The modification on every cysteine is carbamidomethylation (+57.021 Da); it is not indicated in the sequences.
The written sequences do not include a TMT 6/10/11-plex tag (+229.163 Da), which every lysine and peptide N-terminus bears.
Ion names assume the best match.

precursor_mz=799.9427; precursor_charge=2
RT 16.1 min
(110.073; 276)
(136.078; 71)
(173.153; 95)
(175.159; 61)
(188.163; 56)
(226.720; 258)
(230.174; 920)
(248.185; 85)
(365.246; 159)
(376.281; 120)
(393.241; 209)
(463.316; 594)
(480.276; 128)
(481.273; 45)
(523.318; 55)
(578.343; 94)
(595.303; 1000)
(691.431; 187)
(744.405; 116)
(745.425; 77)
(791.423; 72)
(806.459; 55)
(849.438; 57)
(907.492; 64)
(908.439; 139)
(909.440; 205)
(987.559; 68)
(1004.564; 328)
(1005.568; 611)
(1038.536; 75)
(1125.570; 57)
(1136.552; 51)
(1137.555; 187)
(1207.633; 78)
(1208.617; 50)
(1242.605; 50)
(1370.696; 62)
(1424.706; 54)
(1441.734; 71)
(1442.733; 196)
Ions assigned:
Y immonium: 136.078
whole tag: 230.174
a1: 365.246
y1: 376.281
b1: 393.241
y2: 463.316
b2: 480.276
b2 isotope: 481.273
y3: 578.343
b3: 595.303
y4: 691.431
prec-NH3^2+: 791.423
y5: 806.459
b6: 908.439
y7: 1004.564
b8: 1136.552
Best hit: YSDPTDLDSK
Estimated probability: 90%
Mods: only the fixed ones | Theoretical neutral mass: 1597.8241 Da | Intensity explained: 58% | Bond coverage: 8 of 9 | Order taken from the database: P4-T5

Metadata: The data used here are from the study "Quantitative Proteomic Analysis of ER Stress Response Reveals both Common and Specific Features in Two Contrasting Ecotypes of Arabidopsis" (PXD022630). Species sampled: Arabidopsis thaliana. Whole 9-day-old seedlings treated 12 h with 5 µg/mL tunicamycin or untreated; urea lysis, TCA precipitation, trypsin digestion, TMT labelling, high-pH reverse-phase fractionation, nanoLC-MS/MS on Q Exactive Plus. The sample: material: whole seedlings. Enzyme used for proteolysis: trypsin. Note that fragmentation was by HCD.